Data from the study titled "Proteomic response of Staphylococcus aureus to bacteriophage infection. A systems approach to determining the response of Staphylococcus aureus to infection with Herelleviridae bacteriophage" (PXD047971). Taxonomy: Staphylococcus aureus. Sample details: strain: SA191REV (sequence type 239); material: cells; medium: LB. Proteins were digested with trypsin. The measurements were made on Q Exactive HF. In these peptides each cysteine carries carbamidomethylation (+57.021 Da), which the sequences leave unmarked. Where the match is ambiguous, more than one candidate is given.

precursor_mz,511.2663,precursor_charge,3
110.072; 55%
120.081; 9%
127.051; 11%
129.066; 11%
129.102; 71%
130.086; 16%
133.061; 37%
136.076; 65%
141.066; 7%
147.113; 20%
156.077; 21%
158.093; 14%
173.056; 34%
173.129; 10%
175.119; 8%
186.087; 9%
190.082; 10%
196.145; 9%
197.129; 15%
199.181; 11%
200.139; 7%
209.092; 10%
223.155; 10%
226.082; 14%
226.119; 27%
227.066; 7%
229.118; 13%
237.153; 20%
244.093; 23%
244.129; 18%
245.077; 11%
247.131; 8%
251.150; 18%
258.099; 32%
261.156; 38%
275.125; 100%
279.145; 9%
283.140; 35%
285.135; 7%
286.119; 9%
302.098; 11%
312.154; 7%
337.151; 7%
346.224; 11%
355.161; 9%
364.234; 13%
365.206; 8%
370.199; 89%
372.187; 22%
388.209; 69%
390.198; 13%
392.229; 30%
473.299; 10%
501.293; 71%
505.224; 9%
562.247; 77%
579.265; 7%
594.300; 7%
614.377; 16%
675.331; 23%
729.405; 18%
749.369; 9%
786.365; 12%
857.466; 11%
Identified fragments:
ion	m/z
y1	147.113
y2	261.156
y3	390.198
y4	505.224
y5	562.247
y6	675.331
b2	275.125
b3	388.209
b4	501.293
b4^2	251.150
b5	614.377
b6	729.405
b6^2	365.206
b7	857.466
y1-H2O	129.102
y1-NH3	130.086
y2-NH3	244.129
y3-H2O	372.187
y7-NH3	786.365
b3-H2O	370.199
a2	247.131
a4	473.299
internal GD	173.056
internal DE-H2O	227.066
internal ID	229.118
internal DQ	244.093
internal DE	245.077
internal GDE	302.098
internal HII	364.234
immonium H	110.072
Likeliest peptide: HHIIIDQIGDENK
Match confidence: high, 99%
Modifications: none; Elemental formula: C66H106N20O22; Theoretical neutral mass: 1530.7791 Da; Mass error: -1.3 ppm; Intensity explained: 64%; Measured neutral mass: 1530.777 Da; Order not fixed by the main ion series: none